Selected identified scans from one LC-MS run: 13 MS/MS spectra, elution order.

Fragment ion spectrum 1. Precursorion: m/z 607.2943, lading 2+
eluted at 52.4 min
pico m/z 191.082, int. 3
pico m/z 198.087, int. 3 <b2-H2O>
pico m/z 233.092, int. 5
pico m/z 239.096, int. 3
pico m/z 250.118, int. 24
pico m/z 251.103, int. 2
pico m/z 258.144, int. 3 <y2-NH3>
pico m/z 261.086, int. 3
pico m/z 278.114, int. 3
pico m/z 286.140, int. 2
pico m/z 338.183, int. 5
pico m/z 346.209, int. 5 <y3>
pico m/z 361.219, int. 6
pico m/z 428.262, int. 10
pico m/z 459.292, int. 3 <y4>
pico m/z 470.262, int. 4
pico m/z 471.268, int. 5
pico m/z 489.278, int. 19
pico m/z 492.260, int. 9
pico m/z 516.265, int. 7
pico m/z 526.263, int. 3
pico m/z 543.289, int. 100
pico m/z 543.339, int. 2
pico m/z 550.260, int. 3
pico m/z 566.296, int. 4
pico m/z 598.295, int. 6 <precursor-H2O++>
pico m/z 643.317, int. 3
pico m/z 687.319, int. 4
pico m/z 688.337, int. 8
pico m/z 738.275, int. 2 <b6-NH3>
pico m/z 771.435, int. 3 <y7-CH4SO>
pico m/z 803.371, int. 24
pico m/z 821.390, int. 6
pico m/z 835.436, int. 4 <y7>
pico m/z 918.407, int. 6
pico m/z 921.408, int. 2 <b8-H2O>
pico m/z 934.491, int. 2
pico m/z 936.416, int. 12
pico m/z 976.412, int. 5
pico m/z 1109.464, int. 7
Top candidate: QSYTQM[Oxidation]IAQK [90%]
Modifications: oxidation on M6 | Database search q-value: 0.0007 | Organism: Chlorobaculum tepidum

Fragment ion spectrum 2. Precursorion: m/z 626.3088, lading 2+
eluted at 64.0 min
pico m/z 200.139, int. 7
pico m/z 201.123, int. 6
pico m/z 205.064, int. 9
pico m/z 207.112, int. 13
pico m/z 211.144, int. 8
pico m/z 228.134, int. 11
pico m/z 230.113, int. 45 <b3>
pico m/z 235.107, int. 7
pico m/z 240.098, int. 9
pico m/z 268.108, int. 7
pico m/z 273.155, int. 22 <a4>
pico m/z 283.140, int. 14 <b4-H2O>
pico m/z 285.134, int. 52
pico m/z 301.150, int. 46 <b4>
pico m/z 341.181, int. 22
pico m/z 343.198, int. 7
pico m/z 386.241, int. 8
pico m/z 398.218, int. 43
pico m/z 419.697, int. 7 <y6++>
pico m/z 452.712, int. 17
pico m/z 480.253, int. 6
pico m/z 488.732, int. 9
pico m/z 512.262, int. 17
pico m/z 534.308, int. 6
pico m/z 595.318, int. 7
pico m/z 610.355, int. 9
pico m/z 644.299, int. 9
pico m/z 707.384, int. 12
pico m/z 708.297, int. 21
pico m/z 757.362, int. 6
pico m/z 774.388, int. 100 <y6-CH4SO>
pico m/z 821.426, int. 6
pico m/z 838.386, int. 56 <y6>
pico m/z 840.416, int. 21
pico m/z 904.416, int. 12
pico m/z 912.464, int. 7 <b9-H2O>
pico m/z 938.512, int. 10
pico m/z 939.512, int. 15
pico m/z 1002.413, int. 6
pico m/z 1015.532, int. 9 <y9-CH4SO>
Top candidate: TAGAIPYQQM[Oxidation]R [90%]
Modifications: oxidation on M10 | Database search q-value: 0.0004 | Organism: Chlorobaculum tepidum

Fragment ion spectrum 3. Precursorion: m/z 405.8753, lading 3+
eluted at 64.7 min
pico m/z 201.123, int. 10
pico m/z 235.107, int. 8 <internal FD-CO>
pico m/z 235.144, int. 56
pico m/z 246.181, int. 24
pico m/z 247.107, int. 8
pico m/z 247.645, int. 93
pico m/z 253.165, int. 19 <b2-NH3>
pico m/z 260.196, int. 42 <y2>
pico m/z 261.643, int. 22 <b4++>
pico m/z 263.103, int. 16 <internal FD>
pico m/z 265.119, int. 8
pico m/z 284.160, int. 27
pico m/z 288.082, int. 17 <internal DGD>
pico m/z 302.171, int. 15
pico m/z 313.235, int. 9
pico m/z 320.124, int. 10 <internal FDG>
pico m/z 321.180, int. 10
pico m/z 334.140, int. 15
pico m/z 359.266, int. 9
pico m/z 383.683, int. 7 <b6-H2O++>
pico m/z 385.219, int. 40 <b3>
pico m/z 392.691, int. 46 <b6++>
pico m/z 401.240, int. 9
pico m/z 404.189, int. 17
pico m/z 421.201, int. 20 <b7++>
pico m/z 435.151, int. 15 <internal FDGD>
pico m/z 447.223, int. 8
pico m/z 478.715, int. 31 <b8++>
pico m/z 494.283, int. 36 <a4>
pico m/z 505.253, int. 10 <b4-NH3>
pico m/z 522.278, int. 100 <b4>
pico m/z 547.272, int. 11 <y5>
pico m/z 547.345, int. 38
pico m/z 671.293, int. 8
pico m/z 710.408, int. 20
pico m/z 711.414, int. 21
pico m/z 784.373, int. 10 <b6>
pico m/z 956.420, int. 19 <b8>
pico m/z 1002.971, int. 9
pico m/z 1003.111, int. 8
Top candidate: IRDHFDGDLK [99%]
Modifications: none | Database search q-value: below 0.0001 | Organism: Chlorobaculum tepidum

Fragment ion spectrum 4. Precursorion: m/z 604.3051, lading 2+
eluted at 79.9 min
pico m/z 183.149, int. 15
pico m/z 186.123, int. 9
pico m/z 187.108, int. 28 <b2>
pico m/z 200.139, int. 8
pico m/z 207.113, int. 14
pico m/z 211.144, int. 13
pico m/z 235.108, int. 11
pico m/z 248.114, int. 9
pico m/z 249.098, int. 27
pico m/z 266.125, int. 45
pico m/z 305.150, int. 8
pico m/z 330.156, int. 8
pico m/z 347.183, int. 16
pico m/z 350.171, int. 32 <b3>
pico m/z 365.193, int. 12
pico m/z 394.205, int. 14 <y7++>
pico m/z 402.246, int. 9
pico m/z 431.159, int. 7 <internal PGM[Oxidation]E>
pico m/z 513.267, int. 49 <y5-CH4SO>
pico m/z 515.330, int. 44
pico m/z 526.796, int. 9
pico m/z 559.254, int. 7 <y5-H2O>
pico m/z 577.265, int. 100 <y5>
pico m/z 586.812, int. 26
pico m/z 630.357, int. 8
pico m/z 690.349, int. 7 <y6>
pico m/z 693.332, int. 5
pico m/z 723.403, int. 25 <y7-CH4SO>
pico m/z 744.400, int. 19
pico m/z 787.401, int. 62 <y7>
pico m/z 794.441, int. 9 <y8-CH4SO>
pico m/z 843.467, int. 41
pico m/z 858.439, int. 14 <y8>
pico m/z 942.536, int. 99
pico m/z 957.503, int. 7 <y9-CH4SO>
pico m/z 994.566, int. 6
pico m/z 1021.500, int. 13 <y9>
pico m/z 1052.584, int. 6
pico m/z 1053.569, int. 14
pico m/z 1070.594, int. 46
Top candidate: SVYAPLPGM[Oxidation]EK [99%]
Modifications: oxidation on M9 | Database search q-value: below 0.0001 | Organism: Chlorobaculum tepidum
Probable second peptide in the scan: HQVVNDLGIGR, charge 2, m/z 604.33; its peaks: b2 266.13, b3 365.19, y4 402.25, y5 515.33, y6 630.36, b6 693.33, y7 744.40, y8 843.47, y9 942.54, y10 1070.59

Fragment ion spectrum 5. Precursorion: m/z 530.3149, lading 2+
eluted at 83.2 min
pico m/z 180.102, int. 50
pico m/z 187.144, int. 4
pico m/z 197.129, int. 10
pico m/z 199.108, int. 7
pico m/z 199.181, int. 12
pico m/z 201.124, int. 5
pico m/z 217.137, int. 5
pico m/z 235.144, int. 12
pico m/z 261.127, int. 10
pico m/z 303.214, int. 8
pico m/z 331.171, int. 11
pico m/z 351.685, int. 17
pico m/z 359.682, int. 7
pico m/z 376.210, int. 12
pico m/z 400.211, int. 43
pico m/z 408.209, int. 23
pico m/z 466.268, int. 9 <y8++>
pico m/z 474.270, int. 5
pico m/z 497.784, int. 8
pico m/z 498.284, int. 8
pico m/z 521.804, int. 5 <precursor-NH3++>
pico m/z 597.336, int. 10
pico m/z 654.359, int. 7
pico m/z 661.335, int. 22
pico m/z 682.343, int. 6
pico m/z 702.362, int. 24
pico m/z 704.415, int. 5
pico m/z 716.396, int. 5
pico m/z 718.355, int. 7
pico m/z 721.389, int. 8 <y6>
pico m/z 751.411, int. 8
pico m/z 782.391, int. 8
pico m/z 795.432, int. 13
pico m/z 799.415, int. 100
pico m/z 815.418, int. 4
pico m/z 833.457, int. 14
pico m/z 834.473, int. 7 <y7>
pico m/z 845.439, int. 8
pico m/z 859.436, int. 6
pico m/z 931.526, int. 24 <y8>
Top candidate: KPLNEAFLK [90%]
Modifications: none | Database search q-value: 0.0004 | Organism: Chlorobaculum tepidum

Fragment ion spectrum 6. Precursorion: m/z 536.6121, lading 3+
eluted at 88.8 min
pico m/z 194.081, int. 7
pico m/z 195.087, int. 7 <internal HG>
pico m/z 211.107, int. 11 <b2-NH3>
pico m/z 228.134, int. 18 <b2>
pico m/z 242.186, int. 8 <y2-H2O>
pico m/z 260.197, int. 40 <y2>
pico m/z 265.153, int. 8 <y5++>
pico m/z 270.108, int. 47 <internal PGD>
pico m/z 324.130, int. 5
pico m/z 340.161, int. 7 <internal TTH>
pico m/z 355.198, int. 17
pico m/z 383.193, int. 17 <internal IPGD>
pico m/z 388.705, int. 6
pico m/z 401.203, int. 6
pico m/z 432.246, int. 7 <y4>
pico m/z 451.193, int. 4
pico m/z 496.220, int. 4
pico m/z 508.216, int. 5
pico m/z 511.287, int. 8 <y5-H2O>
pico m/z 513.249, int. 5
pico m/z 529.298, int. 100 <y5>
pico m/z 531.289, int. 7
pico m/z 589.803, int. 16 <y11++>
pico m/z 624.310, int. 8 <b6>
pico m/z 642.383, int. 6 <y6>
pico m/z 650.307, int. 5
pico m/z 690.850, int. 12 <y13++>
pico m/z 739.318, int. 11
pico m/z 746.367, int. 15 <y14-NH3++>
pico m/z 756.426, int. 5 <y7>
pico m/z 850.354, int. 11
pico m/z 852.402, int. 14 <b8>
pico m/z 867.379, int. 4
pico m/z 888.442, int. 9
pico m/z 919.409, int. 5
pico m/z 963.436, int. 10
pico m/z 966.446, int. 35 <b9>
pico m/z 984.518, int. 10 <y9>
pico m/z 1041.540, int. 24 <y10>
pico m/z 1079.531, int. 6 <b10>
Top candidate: VQTTHGPMNIPGDLK [99%]
Modifications: none | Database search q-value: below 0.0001 | Organism: Chlorobaculum tepidum

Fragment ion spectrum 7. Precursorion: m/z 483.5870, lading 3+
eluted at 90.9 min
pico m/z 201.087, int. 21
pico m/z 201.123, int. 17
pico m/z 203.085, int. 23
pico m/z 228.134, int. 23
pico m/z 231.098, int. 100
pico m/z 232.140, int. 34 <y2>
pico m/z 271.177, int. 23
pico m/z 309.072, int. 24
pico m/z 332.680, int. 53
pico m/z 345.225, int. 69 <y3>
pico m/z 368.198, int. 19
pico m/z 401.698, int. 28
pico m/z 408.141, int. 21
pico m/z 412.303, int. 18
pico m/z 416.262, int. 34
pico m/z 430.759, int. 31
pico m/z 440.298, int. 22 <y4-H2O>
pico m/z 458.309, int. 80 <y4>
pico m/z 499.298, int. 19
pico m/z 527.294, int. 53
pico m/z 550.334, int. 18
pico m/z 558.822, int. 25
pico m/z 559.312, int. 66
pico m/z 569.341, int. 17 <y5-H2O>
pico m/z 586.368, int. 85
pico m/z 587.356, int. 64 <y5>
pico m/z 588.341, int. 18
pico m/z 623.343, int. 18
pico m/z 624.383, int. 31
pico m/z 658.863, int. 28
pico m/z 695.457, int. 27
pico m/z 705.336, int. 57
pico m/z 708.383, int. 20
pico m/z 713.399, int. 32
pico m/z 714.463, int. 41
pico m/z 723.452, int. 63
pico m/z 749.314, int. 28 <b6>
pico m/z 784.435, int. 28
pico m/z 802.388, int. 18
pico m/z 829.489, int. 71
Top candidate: M[Oxidation]KQETDLELLGR [90%]
Modifications: oxidation on M1 | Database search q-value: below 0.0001 | Organism: Chlorobaculum tepidum
Probable second peptide in the scan: MAESSIDKGIAGLR, charge 3, m/z 483.26; its peaks: b2 203.09, y4 416.26, y6 586.37, y7 714.46, y8 829.49

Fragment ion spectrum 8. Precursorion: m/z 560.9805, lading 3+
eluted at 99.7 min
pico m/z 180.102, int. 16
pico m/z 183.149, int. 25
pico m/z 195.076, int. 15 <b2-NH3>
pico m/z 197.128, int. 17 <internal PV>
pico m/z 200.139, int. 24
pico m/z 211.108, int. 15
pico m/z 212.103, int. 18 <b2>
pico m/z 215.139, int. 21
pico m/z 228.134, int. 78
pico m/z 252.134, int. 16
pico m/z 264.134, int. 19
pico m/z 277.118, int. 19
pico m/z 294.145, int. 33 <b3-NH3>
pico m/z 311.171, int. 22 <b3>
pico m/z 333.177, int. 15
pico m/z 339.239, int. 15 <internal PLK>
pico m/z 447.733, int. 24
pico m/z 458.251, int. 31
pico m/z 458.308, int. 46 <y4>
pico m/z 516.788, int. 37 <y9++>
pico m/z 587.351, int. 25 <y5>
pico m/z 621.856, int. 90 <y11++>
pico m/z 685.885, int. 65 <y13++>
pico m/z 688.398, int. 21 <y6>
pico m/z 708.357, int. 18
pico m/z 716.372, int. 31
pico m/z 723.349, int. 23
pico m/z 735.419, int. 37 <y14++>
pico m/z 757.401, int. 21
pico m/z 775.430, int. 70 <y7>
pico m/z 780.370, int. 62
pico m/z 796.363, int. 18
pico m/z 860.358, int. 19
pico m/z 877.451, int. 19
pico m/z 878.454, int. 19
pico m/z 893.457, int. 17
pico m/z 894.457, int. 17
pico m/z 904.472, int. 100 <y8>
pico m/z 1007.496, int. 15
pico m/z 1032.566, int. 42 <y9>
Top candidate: NPVGAPLKESTEGIIR [99%]
Modifications: none | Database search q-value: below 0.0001 | Organism: Chlorobaculum tepidum
Probable second peptide in the scan: LNIGPM[Oxidation]GFAGK, charge 2, m/z 560.80; its peaks: b2 228.13, y7 723.35, y8 780.37, y9 893.46, y10 1007.50

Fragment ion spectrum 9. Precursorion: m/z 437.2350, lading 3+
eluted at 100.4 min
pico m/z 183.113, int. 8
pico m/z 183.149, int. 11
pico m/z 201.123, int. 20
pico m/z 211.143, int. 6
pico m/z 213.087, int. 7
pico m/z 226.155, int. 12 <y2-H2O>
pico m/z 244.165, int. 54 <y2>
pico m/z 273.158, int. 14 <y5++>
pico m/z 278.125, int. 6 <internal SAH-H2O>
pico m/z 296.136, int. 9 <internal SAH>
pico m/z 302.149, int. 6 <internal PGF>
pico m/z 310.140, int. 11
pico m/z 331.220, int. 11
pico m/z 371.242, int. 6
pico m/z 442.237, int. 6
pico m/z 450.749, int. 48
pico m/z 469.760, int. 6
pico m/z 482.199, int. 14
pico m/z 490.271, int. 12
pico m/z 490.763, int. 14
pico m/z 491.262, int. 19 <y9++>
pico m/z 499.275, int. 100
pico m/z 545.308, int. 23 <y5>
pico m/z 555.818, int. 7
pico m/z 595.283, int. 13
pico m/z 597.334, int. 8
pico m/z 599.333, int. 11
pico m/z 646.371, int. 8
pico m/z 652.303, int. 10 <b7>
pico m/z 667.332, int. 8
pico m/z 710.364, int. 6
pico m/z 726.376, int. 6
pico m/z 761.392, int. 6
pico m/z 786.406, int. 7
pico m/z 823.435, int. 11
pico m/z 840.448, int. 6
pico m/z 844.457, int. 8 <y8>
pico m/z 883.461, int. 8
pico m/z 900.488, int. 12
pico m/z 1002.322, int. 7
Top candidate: GLSAHGEIPGFPK [90%]
Modifications: none | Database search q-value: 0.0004 | Organism: Chlorobaculum tepidum

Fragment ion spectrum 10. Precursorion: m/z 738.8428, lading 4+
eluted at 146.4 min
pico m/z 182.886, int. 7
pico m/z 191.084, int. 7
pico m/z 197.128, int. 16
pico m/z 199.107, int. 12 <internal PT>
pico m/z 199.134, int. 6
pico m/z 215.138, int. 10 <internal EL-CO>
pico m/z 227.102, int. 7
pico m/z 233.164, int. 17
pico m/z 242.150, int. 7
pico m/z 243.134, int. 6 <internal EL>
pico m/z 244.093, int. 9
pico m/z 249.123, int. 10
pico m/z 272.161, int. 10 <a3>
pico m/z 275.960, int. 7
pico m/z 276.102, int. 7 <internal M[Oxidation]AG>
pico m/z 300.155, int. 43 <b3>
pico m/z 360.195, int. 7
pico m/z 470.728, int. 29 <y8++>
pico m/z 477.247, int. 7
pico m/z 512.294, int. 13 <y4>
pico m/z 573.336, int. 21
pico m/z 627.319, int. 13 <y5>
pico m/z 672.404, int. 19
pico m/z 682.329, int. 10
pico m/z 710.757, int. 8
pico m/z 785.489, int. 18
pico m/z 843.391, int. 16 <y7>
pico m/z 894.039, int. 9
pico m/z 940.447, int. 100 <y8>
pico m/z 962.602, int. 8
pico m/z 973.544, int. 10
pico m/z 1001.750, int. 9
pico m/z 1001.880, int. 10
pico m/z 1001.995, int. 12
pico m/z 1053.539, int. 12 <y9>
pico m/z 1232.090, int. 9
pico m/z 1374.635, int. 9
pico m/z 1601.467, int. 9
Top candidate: LGELFEETDRTWM[Oxidation]AGM[Oxidation]LPTDDHLSR [90%]
Modifications: oxidation on M13 and oxidation on M16 | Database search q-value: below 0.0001 | Organism: Chlorobaculum tepidum

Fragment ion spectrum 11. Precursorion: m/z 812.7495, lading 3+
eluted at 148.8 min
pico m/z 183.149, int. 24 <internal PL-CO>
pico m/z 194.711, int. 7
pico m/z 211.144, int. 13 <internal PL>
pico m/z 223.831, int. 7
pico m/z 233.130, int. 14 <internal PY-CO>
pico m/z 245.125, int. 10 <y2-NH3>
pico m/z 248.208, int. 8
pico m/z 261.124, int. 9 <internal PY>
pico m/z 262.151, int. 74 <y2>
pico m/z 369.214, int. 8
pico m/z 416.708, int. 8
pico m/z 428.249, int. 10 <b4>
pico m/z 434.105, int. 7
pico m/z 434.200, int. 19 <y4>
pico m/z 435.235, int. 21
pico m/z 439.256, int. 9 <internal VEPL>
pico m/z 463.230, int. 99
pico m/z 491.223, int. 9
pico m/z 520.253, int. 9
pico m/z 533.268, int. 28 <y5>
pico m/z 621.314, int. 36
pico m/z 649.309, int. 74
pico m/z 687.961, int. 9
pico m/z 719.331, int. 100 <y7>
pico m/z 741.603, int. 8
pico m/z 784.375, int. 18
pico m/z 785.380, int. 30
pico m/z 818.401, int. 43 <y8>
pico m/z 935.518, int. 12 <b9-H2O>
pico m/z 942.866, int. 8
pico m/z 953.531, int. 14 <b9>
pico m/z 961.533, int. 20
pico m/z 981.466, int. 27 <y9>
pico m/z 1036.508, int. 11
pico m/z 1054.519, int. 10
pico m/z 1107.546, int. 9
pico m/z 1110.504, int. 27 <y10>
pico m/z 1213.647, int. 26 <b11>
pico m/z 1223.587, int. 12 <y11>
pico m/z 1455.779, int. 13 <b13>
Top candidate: AKVEPLLDSPYIEYVGEVGDSR [90%]
Modifications: none | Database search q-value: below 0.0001 | Organism: Chlorobaculum tepidum

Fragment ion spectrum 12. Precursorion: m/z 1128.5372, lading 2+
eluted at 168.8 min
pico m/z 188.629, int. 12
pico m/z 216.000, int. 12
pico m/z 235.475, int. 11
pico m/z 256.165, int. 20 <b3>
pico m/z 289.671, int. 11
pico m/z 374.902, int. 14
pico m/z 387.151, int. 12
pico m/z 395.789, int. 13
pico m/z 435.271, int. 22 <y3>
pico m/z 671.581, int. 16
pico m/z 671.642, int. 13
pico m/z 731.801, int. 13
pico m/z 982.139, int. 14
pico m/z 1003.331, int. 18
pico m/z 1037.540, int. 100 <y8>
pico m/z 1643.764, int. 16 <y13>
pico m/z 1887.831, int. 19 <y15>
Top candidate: AALIDEFQDTDPVQYDIFR [90%]
Modifications: none | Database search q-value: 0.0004 | Organism: Chlorobaculum tepidum

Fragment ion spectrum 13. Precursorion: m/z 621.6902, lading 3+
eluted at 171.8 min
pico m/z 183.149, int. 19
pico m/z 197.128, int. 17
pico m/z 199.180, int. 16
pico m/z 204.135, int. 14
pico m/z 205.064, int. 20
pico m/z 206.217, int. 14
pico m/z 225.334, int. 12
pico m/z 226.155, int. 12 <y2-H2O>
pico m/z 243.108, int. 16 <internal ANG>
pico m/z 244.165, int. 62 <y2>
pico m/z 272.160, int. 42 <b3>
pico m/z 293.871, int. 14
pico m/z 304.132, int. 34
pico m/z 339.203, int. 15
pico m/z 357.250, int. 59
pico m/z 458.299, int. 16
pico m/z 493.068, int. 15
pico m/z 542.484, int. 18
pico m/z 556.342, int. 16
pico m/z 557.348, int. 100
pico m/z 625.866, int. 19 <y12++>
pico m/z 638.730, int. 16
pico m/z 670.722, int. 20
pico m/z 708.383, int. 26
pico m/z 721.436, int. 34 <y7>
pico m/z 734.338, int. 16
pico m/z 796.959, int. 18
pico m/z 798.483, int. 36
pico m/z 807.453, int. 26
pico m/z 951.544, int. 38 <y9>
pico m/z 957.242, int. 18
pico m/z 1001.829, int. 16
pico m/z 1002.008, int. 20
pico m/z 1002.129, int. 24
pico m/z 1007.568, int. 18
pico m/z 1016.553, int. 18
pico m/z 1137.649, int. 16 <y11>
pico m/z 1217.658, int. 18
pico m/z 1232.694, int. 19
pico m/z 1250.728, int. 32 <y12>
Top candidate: SAIANGVLSVMVGHLAVPK [90%]
Modifications: none | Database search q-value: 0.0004 | Organism: Chlorobaculum tepidum

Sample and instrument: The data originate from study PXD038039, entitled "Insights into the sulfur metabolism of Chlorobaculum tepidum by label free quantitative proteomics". The sample originates from Chlorobaculum tepidum TLS. Conditions of this sample: material: whole cell lysate; time: 40 hours post incubation. Protein cleavage by trypsin. Fragmentation = HCD.